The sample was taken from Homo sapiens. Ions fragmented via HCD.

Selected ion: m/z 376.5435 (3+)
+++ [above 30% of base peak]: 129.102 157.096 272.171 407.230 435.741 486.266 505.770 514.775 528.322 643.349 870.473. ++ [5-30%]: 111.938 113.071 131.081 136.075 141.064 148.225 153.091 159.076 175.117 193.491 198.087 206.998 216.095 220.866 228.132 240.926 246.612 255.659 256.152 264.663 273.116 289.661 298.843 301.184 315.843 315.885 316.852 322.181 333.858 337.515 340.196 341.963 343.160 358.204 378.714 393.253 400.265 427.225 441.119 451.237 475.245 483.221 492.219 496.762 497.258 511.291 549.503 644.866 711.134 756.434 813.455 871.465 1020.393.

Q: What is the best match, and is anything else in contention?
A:
- VGTGGIDQKPR - 0.99

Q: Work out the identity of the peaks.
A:
643.35  y5
435.74  y8^2
514.78  y10^2
505.77  y10-H2O^2
870.47  y8
272.17  y2
486.27  y9^2
129.10  a2
528.32  y4
407.23  y7^2
157.10  b2
256.15  y4-NH3^2
813.46  y7
400.27  y3
131.08  internal GT-CO
756.43  y6
159.08  internal GT
264.66  y4^2
273.12  internal GTGG
198.09  internal GTG-H2O
175.12  y1
216.10  internal GTG
343.16  internal GGID
511.29  y4-NH3
141.06  internal GT-H2O
322.18  y5^2
228.13  internal GGI
427.23  y8-NH3^2

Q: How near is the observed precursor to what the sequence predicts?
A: Theoretical m/z 376.5438; mass error -0.7 ppm.

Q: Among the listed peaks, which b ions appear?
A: b2.

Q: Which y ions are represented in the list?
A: y1, y2, y3, y4, y5, y6, y7, y8, y9 and y10.

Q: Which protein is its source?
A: Cell surface hyaluronidase CEMIP2 (CEMIP2, Q9UHN6), residues 848 to 858.